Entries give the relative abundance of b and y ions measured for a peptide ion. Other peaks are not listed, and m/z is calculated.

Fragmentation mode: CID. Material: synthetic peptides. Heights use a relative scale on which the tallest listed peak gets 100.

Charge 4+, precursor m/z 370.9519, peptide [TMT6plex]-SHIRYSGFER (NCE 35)
515.785:100% (b7²⁺)
514.270:82% (y8²⁺)
304.162:60% (y2)
457.728:35% (y7²⁺)
362.227:31% (b4²⁺)
227.634:30% (b2²⁺)
451.230:26% (y3)
344.193:25% (b7³⁺)
454.261:23% (b2)
175.119:18% (y1)
325.185:17% (b6³⁺)
436.230:14% (b9³⁺)
508.251:14% (y4)
589.319:14% (b8²⁺)
226.119:12% (y3²⁺)
487.274:10% (b6²⁺)
305.487:8% (y7³⁺)
317.202:8% (b1)
343.182:7% (y8³⁺)
388.868:7% (y9³⁺)
296.175:6% (b5³⁺)
443.758:6% (b5²⁺)
393.215:5% (b8³⁺)
241.820:4% (b4³⁺)
284.176:4% (b3²⁺)
567.345:2% (b3)
595.283:1% (y5)
758.347:1% (y6)

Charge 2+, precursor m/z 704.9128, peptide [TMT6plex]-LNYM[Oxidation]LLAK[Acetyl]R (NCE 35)
343.254:100% (b1)
1066.571:86% (y8)
1234.707:86% (b8)
620.361:83% (b3)
457.297:79% (b2)
993.564:73% (b6)
1064.601:66% (b7)
642.430:55% (y5)
416.262:41% (y3)
880.480:41% (b5)
529.346:36% (y4)
767.396:33% (b4)
952.528:30% (y7)
789.465:26% (y6)
345.224:22% (y2)
617.857:13% (b8²⁺)
476.768:4% (y7²⁺)
395.236:3% (y6²⁺)
265.176:1% (y4²⁺)

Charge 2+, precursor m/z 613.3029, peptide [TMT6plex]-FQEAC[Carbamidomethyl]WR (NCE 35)
592.266:100% (y4)
634.340:84% (b3)
865.408:78% (b5)
705.377:52% (b4)
849.367:44% (y6)
505.297:37% (b2)
377.239:28% (b1)
1051.487:23% (b6)
721.309:19% (y5)
361.198:10% (y2)
521.229:8% (y3)
175.119:6% (y1)

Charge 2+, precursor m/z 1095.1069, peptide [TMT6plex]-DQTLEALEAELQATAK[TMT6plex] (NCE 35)
816.430:100% (b5)
887.467:94% (b6)
1060.620:81% (y8)
1129.594:81% (b8)
1373.784:64% (y11)
1000.551:63% (b7)
1329.674:56% (b10)
1189.663:55% (y9)
860.540:53% (y6)
1302.747:49% (y10)
989.583:46% (y7)
1200.631:40% (b9)
619.398:38% (y4)
687.387:36% (b4)
1502.826:34% (y12)
1442.758:32% (b11)
1570.816:30% (b12)
574.303:28% (b3)
747.456:27% (y5)
376.276:24% (y1)
548.361:24% (y3)
447.313:20% (y2)
1641.853:17% (b13)
473.256:16% (b2)
1615.910:14% (y13)
345.197:11% (b1)
1845.017:10% (y15)
1742.901:9% (b14)
1813.938:9% (b15)
1716.958:7% (y14)
858.983:2% (y14²⁺)

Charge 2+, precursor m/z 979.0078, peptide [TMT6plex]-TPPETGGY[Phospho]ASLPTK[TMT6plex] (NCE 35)
813.903:100% (y13²⁺)
574.376:80% (y3)
1626.798:42% (y13)
331.218:23% (b1)
774.492:21% (y5)
765.376:20% (y12²⁺)
1303.650:18% (y10)
1383.640:16% (b11)
654.366:13% (b4)
1202.602:13% (y9)
1529.745:13% (y12)
687.460:11% (y4)
376.276:10% (y1)
755.414:9% (b5)
845.529:7% (y6)
1145.581:4% (y8)
573.294:3% (y8²⁺)
812.435:3% (b6)
1112.486:3% (b8)
1432.692:3% (y11)
477.323:2% (y2)
869.457:2% (b7)
1088.559:2% (y7)
1183.523:2% (b9)
1270.555:1% (b10)
1581.740:1% (b13)

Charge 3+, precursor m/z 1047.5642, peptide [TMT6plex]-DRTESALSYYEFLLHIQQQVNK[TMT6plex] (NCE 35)
902.951:100% (b13²⁺)
846.409:96% (b12²⁺)
959.493:83% (b14²⁺)
973.563:72% (y6)
1086.647:55% (y7)
1223.706:48% (y8)
772.875:44% (b11²⁺)
1084.565:39% (b16²⁺)
1148.594:36% (b17²⁺)
1276.653:32% (b19²⁺)
845.504:28% (y5)
1212.624:27% (b18²⁺)
1028.023:25% (b15²⁺)
1326.187:24% (b20²⁺)
1917.980:24% (b14)
717.446:20% (y4)
490.319:18% (y2)
1336.790:16% (y9)
589.387:15% (y3)
612.357:14% (y8²⁺)
1544.743:12% (b11)
1205.652:11% (y18²⁺)
376.276:10% (y1)
708.354:10% (b10²⁺)
798.975:9% (y11²⁺)
889.458:9% (b6)
1070.075:9% (y15²⁺)
1383.208:9% (b21²⁺)
1002.542:8% (b7)
1804.896:8% (b13)
626.822:7% (b9²⁺)
668.899:7% (y9²⁺)
731.389:7% (b4)
1026.559:7% (y14²⁺)
1252.637:7% (b9)
1398.748:7% (y21²⁺)
1691.811:6% (b12)
1089.574:5% (b8)
1320.697:5% (y20²⁺)
1415.700:5% (b10)
345.197:4% (b1)
725.441:4% (y10²⁺)
945.028:4% (y13²⁺)
1449.874:4% (y10)
501.298:3% (b2)
1162.136:3% (y17²⁺)
545.291:2% (b8²⁺)
818.421:2% (b5)
863.496:2% (y12²⁺)
1126.617:2% (y16²⁺)
1596.942:2% (y11)
543.827:1% (y7²⁺)
602.346:1% (b3)
1270.173:1% (y19²⁺)

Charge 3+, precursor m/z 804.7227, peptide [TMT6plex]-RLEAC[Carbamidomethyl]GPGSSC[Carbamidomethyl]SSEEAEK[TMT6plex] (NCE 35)
918.906:100% (b15²⁺)
854.385:76% (b14²⁺)
576.355:61% (y3)
705.398:51% (y4)
1018.946:39% (b17²⁺)
921.473:36% (y6)
954.425:35% (b16²⁺)
376.276:32% (y1)
505.318:32% (y2)
746.348:30% (b12²⁺)
1008.505:29% (y7)
834.441:24% (y5)
777.351:23% (y13²⁺)
789.864:23% (b13²⁺)
702.832:20% (b11²⁺)
748.840:19% (y12²⁺)
916.487:19% (b6)
628.398:18% (b3)
579.300:16% (b9²⁺)
622.816:13% (b10²⁺)
535.784:12% (b8²⁺)
1168.535:11% (y8)
1255.567:11% (y9)
700.314:9% (y11²⁺)
386.271:8% (b1)
699.435:8% (b4)
1070.561:8% (b8)
859.466:7% (b5)
314.703:6% (b3²⁺)
458.747:6% (b6²⁺)
1157.594:6% (b9)
1244.625:6% (b10)
430.237:5% (b5²⁺)
892.885:5% (y15²⁺)
499.355:4% (b2)
507.274:4% (b7²⁺)
857.367:4% (y14²⁺)
671.803:3% (y10²⁺)
1342.599:3% (y10)
1399.621:3% (y11)
1496.674:3% (y12)
504.756:2% (y7²⁺)
1404.656:2% (b11)
1491.688:2% (b12)
1553.695:2% (y13)
1784.763:2% (y15)
350.221:1% (b4²⁺)
584.771:1% (y8²⁺)
1578.720:1% (b13)

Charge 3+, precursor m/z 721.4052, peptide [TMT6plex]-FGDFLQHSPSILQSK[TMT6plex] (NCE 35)
1001.619:100% (y7)
937.498:52% (b6)
591.366:40% (y3)
704.450:40% (y4)
537.782:33% (b7²⁺)
463.308:29% (y2)
549.287:29% (b3)
786.425:22% (b12²⁺)
807.464:22% (y12²⁺)
613.359:21% (y9²⁺)
376.276:17% (y1)
1088.651:17% (y8)
501.313:16% (y7²⁺)
1161.589:16% (b8)
809.440:14% (b5)
850.454:14% (b13²⁺)
544.829:12% (y8²⁺)
673.341:12% (b10²⁺)
1074.557:12% (b7)
696.355:10% (b4)
629.825:9% (b9²⁺)
817.534:9% (y5)
893.488:9% (y14²⁺)
904.567:9% (y6)
729.883:7% (b11²⁺)
677.388:5% (y10²⁺)
377.239:3% (b1)
1225.710:2% (y9)